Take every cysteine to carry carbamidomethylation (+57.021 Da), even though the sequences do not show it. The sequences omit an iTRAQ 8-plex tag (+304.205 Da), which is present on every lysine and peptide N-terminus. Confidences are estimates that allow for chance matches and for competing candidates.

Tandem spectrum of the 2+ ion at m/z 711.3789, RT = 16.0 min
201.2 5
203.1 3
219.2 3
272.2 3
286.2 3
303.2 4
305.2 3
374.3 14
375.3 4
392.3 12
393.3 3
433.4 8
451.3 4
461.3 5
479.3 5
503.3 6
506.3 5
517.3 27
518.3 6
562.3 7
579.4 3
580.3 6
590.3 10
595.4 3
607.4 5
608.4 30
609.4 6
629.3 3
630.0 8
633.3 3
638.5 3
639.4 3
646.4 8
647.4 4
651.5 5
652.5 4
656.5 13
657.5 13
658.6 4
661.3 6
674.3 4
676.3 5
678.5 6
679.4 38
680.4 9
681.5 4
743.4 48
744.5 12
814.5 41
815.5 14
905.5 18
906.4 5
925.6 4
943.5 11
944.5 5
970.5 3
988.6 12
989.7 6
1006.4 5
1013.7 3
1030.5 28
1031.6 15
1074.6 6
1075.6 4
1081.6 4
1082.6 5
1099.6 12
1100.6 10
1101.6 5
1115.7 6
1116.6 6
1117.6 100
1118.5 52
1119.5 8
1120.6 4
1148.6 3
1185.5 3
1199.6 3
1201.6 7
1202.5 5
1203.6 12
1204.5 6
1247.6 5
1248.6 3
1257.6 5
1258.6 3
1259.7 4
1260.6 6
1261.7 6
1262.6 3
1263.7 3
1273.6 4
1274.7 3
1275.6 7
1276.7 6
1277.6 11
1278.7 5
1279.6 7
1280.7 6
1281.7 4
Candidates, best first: {"SSEAPETLQR": "99%"}
Precursor mass error: -2.3 ppm
Intensity explained: 46%
Cleavages seen: 9 of 9
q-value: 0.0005
Protein: Threonine--tRNA ligase, mitochondrial (Tars2, Q68FW7)
Location: 271-280
Precursor neutral mass: 1420.743 Da
Residues whose order the peaks leave open: none
Fragment annotation: y6 = 743.4, y7 = 814.5, b4 = 679.4, b3 = 608.4, y9 = 1030.5, y4 = 517.3, b6 = 905.5, y9 iso1 = 1031.6, y7 iso1 = 815.5, y6 iso1 = 744.5, b7-18 = 988.6, b1 = 392.3, y8 = 943.5, b3-18 = 590.3, b4 iso1 = 680.4, y5 = 646.4, b3 iso1 = 609.4, b7-18 iso1 = 989.7, a3 = 580.3, b4-18 = 661.3, y4 iso1 = 518.3, b2-18 = 461.3, y8 iso1 = 944.5, b7 = 1006.4, b6 iso1 = 906.4, b9 = 1247.6, b2 = 479.3, a4 = 651.5, a2 = 451.3, y5 iso1 = 647.4, y2 = 303.2, b1 iso1 = 393.3, b9 iso1 = 1248.6, y2-17 = 286.2

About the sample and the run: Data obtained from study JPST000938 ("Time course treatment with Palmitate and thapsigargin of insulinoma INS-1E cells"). organism=Rattus rattus. Recorded for this sample: material: INS-1E insulinoma cells; strain: INS-1E. Proteins were proteolysed with trypsin. Which instrument and fragmentation? LTQ Orbitrap Velos and CID. The fragment scans are low resolution (about ±0.5 m/z).